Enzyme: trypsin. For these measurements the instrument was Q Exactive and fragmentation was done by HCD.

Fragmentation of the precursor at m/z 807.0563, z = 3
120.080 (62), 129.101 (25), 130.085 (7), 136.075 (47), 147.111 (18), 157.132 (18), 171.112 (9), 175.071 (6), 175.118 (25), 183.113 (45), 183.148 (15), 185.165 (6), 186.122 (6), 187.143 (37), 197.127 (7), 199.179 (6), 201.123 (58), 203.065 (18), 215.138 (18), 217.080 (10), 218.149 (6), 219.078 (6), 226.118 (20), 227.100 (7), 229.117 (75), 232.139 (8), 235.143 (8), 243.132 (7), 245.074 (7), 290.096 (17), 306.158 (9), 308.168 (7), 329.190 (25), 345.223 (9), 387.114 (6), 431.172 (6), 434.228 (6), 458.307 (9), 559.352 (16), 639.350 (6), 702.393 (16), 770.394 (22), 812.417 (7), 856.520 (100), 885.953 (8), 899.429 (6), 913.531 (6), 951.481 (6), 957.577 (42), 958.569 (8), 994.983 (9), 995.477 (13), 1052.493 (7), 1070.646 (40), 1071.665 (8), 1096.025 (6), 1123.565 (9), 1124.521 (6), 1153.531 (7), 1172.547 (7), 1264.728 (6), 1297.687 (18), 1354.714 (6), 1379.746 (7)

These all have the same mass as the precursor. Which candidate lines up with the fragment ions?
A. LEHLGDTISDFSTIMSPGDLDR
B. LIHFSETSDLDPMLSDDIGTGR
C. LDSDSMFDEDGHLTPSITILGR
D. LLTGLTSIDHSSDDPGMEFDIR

Best fit: C
Matched b and y ions per candidate: 3 for A, 3 for B, 19 for C and 2 for D.

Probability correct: 99%
Identified fragments:
120.080,imm(F)
171.112,int. LG
175.071,int. DS-CO
175.118,y1
187.143,int. LT-CO
197.127,int. LT-H2O
201.123,a2
203.065,int. DS
215.138,int. LT
217.080,int. DE-CO
219.078,int. SM
229.117,b2
232.139,y2
245.074,int. DE
290.096,int. SDS
308.168,int. GHL
345.223,y3
431.172,b4
458.307,y4
559.352,y5
812.417,y15++
856.520,y8
885.953,y16++
951.481,y17++
957.577,y9
994.983,y18++
995.477,y18++ M+1
1052.493,y19++
1070.646,y10
1096.025,y20++
1153.531,y21++
1264.728,y12
1379.746,y13